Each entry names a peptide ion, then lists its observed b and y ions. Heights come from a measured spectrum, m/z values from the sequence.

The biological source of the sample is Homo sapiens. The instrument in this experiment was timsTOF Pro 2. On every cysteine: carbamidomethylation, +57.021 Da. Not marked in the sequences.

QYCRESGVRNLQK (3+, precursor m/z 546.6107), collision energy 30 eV
379.24 39 y6^2+
388.26 47 y3
451.26 50 y8^2+
502.30 38 y4
608.26 38 b4
625.79 49 b10^2+
658.40 34 y5
673.85 100 y11^2+
682.33 46 b11^2+
737.30 22 b5
746.36 89 b12^2+
755.38 40 y12^2+
757.47 42 y6

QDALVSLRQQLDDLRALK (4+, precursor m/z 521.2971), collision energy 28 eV
300.71 84 y5^2+
315.13 44 b3
358.23 47 y6^2+
472.28 75 y8^2+
487.34 50 y4
527.28 36 b5
600.42 20 y5
678.39 93 y11^2+
715.45 77 y6
734.93 56 y12^2+
778.45 100 y13^2+
827.98 75 y14^2+
830.47 52 y7
884.53 58 y15^2+
943.56 31 y8

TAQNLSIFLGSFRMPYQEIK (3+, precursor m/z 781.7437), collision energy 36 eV
301.15 49 b3
389.24 36 y3
415.19 39 b4
528.28 34 b5
606.32 11 y9^2+
615.31 34 b6
649.83 27 y10^2+
678.34 58 y11^2+
718.39 42 b13^2+
728.39 29 b7
734.88 17 y12^2+
777.41 66 y6
808.42 89 y13^2+
864.96 60 y14^2+
908.45 37 y7
908.48 100 y15^2+
965.02 54 y16^2+
988.55 21 b9
1022.04 71 y17^2+
1064.56 29 y8
1086.07 57 y18^2+
1121.59 26 y19^2+
1355.68 11 y11
1566.81 24 b14

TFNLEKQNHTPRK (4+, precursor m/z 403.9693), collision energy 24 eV
400.27 30 y3
440.74 83 y7^2+
504.79 100 y8^2+
569.31 58 y9^2+
625.85 51 y10^2+
638.37 24 y5
682.87 51 y11^2+
1137.61 61 y9

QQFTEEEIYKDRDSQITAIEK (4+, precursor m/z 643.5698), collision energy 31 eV
257.12 38 b2
276.16 34 y2
337.71 63 y6^2+
389.24 37 y3
404.19 41 b3
445.25 59 y8^2+
460.28 61 y4
505.24 5 b4
561.32 44 y5
580.82 59 y10^2+
634.28 23 b5
638.33 36 y11^2+
702.38 68 y12^2+
763.33 30 b6
783.91 100 y13^2+
840.45 59 y14^2+
841.89 38 b13^2+
904.97 15 y15^2+
969.49 59 y16^2+
1034.02 77 y17^2+
1084.54 57 y18^2+

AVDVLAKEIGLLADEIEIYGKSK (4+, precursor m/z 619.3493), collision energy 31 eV
234.14 31 y2
419.26 4 y4
469.27 36 y8^2+
498.79 42 b10^2+
569.33 34 b6
582.32 33 y5
591.31 60 y10^2+
626.82 38 y11^2+
683.37 50 y12^2+
695.41 37 y6
697.42 10 b7
768.42 57 y14^2+
769.43 68 b15^2+
824.45 37 y7
824.96 54 y15^2+
826.47 100 b8
889.48 55 y16^2+
937.54 20 y8
939.55 41 b9
953.53 49 y17^2+
989.05 32 y18^2+
996.57 39 b10
1045.59 40 y19^2+
1109.66 25 b11
1181.60 28 y10
1222.74 23 b12
1252.64 51 y11
1293.78 28 b13

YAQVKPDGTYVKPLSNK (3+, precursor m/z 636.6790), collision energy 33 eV
235.11 43 b2
261.16 23 y2
279.67 49 y5^2+
343.71 77 y6^2+
348.19 57 y3
363.17 44 b3
461.27 41 y4
462.23 33 b4
474.78 36 y8^2+
480.74 55 b9^2+
525.30 36 y9^2+
553.81 62 y10^2+
558.32 100 y5
590.33 33 b5
659.85 99 y12^2+
686.42 89 y6
687.38 13 b6
723.90 57 y13^2+
724.38 38 b13^2+
773.44 63 y14^2+
785.49 40 y7
802.41 35 b7
837.46 42 y15^2+
859.43 28 b8
872.98 52 y16^2+
881.46 31 b16^2+
948.55 59 y8
960.48 33 b9
1049.60 4 y9
1106.62 29 y10
1123.54 25 b10
1222.61 13 b11
1318.70 17 y12
1350.71 15 b12
1446.80 10 y13

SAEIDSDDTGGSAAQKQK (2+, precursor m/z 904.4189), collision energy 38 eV
288.12 90 b3
516.23 100 b5
531.32 91 y4
602.36 45 y5
833.32 56 b8
874.47 74 y9
975.52 54 y10
1407.63 58 y14

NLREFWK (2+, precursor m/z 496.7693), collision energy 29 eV
333.19 24 y2
384.24 16 b3
480.26 16 y3
513.28 53 b4
609.30 16 y4
660.35 100 b5
765.40 38 y5
846.43 53 b6
878.49 18 y6

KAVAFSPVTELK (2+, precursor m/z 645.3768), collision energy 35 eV
299.21 60 b3
370.24 12 b4
389.24 58 y3
490.29 35 y4
517.31 47 b5
604.35 60 b6
686.41 100 y6
773.44 52 y7
800.47 42 b8
901.51 32 b9
920.51 57 y8
991.55 37 y9
1030.56 44 b10
1090.61 31 y10
1143.64 33 b11
1161.65 69 y11

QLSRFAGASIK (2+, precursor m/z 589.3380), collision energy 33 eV
347.23 95 y3
475.29 95 y5
693.39 45 y7
760.41 100 b7
831.45 48 b8
918.48 80 b9
936.53 40 y9
1031.56 37 b10
1049.61 89 y10

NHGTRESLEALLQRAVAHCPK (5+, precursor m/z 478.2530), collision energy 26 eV
244.17 46 y2
391.68 29 b7^2+
404.20 100 y3
512.74 59 b9^2+
533.78 88 y9^2+
541.26 54 y4
548.26 46 b10^2+
590.32 63 y10^2+
612.29 65 y5
646.87 93 y11^2+
661.35 6 b12^2+
682.39 54 y12^2+
746.91 69 y13^2+
782.35 26 b7
803.45 28 y14^2+
1066.56 6 y9

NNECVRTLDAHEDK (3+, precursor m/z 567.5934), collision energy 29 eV
229.09 24 b2
262.14 11 y2
264.62 31 y4^2+
300.14 32 y5^2+
358.14 36 b3
391.18 14 y3
437.70 57 b7^2+
518.17 22 b4
528.24 25 y4
542.77 54 y9^2+
551.75 31 b9^2+
592.31 38 y10^2+
599.28 20 y5
672.32 100 y11^2+
714.31 40 y6
720.32 17 b12^2+
736.84 75 y12^2+
773.34 15 b6
777.83 20 b13^2+
793.86 31 y13^2+
827.39 17 y7
928.44 31 y8
987.47 31 b8
1102.49 6 b9
1173.53 21 b10